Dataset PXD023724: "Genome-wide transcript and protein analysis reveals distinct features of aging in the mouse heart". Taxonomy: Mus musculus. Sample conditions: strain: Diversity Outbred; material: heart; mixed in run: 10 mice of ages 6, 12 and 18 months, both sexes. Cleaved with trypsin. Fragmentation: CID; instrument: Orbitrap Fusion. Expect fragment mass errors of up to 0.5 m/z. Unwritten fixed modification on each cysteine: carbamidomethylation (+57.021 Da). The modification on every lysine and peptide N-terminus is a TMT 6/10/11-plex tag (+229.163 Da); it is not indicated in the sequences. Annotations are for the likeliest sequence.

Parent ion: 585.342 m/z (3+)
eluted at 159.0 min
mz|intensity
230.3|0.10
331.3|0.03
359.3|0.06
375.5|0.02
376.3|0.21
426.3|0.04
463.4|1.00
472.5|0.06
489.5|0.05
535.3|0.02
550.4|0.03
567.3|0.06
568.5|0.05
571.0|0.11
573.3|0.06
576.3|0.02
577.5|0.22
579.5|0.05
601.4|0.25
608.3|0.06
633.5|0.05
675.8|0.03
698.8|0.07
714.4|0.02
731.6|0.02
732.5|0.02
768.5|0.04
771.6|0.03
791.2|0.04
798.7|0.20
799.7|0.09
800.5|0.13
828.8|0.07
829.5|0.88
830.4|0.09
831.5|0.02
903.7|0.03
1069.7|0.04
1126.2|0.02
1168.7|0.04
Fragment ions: a1 (331.3), y1 (376.3), b5(2+) (426.3), y2 (489.5), b7(2+) (535.3), a3 (573.3), y8(2+) (577.5), parent-18(3+) (579.5), b3 (601.4), b4 (714.4), y6 (903.7), b7 (1069.7), b8 (1168.7)
Candidate: EIELDFAVPLK plus a sodium ion in place of a proton (+21.982 Da), site not determined
Probability correct: 90%